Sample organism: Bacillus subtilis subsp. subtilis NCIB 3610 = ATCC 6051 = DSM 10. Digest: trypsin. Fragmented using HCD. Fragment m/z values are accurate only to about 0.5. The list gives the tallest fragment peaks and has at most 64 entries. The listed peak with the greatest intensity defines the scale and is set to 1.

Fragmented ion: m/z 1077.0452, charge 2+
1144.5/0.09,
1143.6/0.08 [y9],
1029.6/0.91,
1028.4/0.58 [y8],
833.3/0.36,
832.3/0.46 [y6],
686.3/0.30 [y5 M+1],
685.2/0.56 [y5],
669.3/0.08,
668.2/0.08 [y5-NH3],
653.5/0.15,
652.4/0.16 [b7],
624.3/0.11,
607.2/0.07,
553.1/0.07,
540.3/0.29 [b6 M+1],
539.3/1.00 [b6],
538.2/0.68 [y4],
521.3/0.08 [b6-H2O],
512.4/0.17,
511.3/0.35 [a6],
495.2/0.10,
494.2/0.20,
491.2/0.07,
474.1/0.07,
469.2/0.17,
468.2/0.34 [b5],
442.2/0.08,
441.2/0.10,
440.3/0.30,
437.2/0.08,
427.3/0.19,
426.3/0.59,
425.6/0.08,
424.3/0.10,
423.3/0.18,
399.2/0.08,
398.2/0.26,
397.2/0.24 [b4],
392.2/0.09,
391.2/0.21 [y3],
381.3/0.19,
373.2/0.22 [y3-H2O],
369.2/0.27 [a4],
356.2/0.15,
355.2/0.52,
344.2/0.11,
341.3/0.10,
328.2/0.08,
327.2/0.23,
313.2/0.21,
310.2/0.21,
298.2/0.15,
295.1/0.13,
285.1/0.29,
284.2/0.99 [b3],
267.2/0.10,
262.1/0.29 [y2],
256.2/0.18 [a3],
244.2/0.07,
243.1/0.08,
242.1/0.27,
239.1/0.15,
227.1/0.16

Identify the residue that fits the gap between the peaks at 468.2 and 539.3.
gap=71.1; residue=alanine (A); residue mass=71.0

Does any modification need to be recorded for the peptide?
Nope.

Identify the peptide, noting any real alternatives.
GLLLAAIEDNDPVFFFEDK, confident

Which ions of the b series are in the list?
b3, b4, b5, b6 and b7.